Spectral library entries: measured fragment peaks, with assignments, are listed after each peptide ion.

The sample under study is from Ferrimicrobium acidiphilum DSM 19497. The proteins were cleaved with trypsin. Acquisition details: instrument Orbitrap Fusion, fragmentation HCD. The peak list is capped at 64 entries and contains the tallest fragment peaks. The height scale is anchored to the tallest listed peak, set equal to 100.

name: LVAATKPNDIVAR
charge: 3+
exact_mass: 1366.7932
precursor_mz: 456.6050
mz_array: [129.10, 143.08, 171.11, 173.40, 175.12, 185.16, 212.14, 213.16, 230.15, 244.13, 246.16, 283.18, 284.20, 301.19, 345.22, 354.21, 392.72, 458.31, 498.28, 507.29, 542.81, 569.32, 569.82, 573.34, 578.33, 618.86, 627.86, 687.38, 698.34, 767.41, 784.43, 784.56, 912.52, 1013.57]
intensity_array: [26, 2, 2, 1, 3, 45, 6, 17, 16, 3, 1, 1, 2, 1, 2, 4, 4, 6, 1, 8, 10, 4, 5, 2, 73, 1, 10, 3, 2, 2, 100, 2, 5, 4]
ann: [null, "internal AA", "internal VA", null, "y1", "a2", "internal TK-H2O", "b2", "internal TK", "internal AAT", "y2", "internal ATK-H2O", "b3", "internal ATK", "y3", null, "y7++", "y4", "y9-H2O++", "y9++", "y10++", "y11-H2O++", "y11-H2O++ 13C", "y5", "y11++", "y12-H2O++", "y12++", "y6", null, "y7-NH3", "y7", null, "y8", "y9"]
Confidence: very high, 99%

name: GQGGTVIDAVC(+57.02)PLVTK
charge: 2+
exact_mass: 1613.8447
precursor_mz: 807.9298
mz_array: [136.08, 173.40, 175.12, 185.16, 186.09, 213.16, 246.13, 248.16, 249.16, 277.16, 384.19, 401.22, 455.22, 465.21, 472.25, 482.24, 557.37, 586.30, 594.81, 595.31, 601.30, 620.80, 666.31, 666.81, 667.30, 700.36, 717.40, 723.36, 755.35, 813.45, 815.44, 816.45, 818.33, 887.50, 888.36, 914.48, 959.43, 976.51, 1002.53, 1028.44, 1029.49, 1072.52, 1089.59, 1100.54, 1105.02, 1115.61, 1119.46, 1142.54, 1171.57, 1214.69, 1232.55, 1240.60, 1249.61, 1315.72, 1331.61, 1353.70, 1372.76, 1416.71, 1429.77, 1444.69, 1445.68, 1446.67, 1506.71, 1607.75]
intensity_array: [27, 10, 13, 32, 6, 19, 6, 9, 14, 7, 18, 25, 6, 10, 63, 8, 18, 7, 9, 10, 82, 16, 9, 13, 6, 100, 17, 6, 6, 64, 10, 12, 6, 23, 6, 9, 13, 93, 43, 13, 12, 6, 19, 13, 11, 61, 10, 6, 35, 22, 10, 35, 7, 6, 41, 7, 6, 7, 12, 15, 18, 8, 8, 10]
ann: [null, null, null, null, "b2", null, null, "y2", null, null, null, null, null, null, null, "b6-H2O", "y5", null, null, "b7-H2O", null, null, null, null, null, "y6-NH3", "y6", null, null, null, null, "y7", null, "y8", null, null, null, null, "y9", null, null, null, null, null, null, "y10", null, null, null, "y11", null, null, null, "y12", null, null, "y13", null, "y14", null, null, null, null, null]
Confidence: very high, 99%

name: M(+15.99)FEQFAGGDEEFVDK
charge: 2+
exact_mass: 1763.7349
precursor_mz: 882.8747
mz_array: [143.00, 147.11, 147.85, 161.19, 173.38, 203.12, 231.11, 262.14, 267.12, 276.13, 295.11, 360.15, 361.21, 387.17, 406.14, 424.15, 441.18, 488.21, 508.28, 534.20, 552.21, 637.32, 654.28, 662.29, 671.29, 680.73, 699.28, 706.29, 753.30, 766.36, 770.31, 814.85, 833.85, 842.37, 850.88, 851.37, 865.85, 873.87, 874.37, 938.41, 995.43, 1066.47, 1213.53, 1323.55, 1324.57, 1341.59, 1391.67, 1435.60, 1453.65, 1470.63]
intensity_array: [2, 4, 6, 2, 3, 6, 5, 16, 27, 3, 32, 8, 9, 4, 5, 45, 8, 5, 10, 5, 22, 5, 4, 4, 6, 3, 22, 4, 3, 9, 11, 5, 3, 7, 9, 9, 3, 8, 13, 19, 100, 95, 68, 4, 22, 29, 4, 4, 6, 25]
ann: [null, "y1", null, null, null, null, "b2-CH4SO", "y2", "a2", "internal QF", "b2", "b3-CH4SO", "y3", null, "b3-H2O", "b3", null, "b4-CH4SO", "y4", "b4-H2O", "b4", "y5", null, "y12-H2O++", "a5", null, "b5", null, null, "y6", "b6", null, null, null, null, null, null, "parent-H2O++", "parent-NH3++", "y8", "y9", "y10", "y11", null, "y12-NH3", "y12", null, null, null, "y13"]
Confidence: very high, 99%